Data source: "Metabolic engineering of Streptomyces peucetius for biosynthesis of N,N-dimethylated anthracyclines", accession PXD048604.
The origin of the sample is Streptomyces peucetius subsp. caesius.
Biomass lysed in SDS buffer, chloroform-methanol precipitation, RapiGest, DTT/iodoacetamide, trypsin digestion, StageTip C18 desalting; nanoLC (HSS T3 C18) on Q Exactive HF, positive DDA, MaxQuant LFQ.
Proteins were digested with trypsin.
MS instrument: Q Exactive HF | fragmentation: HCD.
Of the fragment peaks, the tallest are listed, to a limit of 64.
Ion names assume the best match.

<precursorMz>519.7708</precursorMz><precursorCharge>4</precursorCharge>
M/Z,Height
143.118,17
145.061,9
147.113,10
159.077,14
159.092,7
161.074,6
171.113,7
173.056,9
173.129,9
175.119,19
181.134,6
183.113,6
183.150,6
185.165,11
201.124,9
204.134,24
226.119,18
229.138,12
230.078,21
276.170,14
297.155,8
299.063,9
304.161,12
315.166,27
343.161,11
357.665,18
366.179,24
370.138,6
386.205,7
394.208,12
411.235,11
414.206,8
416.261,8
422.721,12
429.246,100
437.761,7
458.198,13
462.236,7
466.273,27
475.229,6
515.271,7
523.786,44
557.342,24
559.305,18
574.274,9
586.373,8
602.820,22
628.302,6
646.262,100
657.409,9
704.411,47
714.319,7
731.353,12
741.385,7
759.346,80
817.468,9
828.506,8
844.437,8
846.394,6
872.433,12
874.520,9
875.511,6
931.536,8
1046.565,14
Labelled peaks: {"646.262": "b6", "429.246": "y4", "759.346": "b7", "704.411": "y6", "523.786": "y10++", "466.273": "y9++", "315.166": "y3-NH3", "557.342": "y5", "204.134": "y2", "602.820": "y12++", "230.078": "int N[Deamidated]GG", "559.305": "y11++", "226.119": "int PQ", "143.118": "int GI-CO", "159.077": "int SA", "1046.565": "y10", "276.170": "int FK", "458.198": "int ERGD", "872.433": "b8", "731.353": "a7", "411.235": "y4-H2O", "343.161": "int N[Deamidated]GGI", "147.113": "y1", "173.129": "int LS-CO", "874.520": "y8", "201.124": "int LS", "145.061": "int GD-CO", "173.056": "int GD", "844.437": "a8", "931.536": "y9", "437.761": "y8++", "171.113": "int GI", "515.271": "precursor-H2O++++", "161.074": "a2", "183.113": "int LS-H2O"}
Top candidate: GMERGDLLSAN[Deamidated]GGIFKPQGK 0.99
Modified residues: deamidation on N11; Molecular formula: C89H146N26O29S; Backbone bonds with an ion: 12 of 19; Source protein: Malate dehydrogenase (mdh, A0ABY6IAB7); Organism: Streptomyces peucetius; Observed mass: 2075.054 Da